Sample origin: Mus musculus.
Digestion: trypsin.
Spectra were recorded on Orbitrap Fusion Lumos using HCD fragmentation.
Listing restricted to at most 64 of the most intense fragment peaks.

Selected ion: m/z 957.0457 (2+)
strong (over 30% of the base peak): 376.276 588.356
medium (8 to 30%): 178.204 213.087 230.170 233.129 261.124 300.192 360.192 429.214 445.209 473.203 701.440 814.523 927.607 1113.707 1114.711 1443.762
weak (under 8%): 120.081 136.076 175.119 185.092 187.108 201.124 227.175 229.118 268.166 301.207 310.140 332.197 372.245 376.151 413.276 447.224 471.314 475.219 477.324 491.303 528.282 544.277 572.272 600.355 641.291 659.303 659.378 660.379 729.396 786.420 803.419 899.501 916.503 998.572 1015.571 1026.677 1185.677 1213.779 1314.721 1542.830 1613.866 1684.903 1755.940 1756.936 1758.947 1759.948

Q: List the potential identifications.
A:
1) DLPDPYVSVLLLPDK(+229.16) (0.99)

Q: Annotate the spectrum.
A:
* 136.076 = imm Y
* 201.124 = a(2)
* 229.118 = b(2)
* 230.170 = intact tag
* 300.192 = internal-SVL
* 310.140 = internal-PDP
* 360.192 = internal-PYV
* 376.151 = internal-DPY
* 376.276 = y(1)
* 413.276 = internal-SVLL
* 447.224 = internal-PYVS
* 473.203 = internal-PDPY
* 475.219 = internal-DPYV
* 491.303 = y(2)
* 572.272 = internal-PDPYV
* 588.356 = y(3)
* 659.303 = internal-PDPYVS
* 659.378 = internal-PYVSVL
* 701.440 = y(4)
* 814.523 = y(5)
* 927.607 = y(6)
* 1026.677 = y(7)
* 1113.707 = y(8)

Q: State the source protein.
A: Extended synaptotagmin-1 (Esyt1, Q3U7R1), residues 992 to 1006.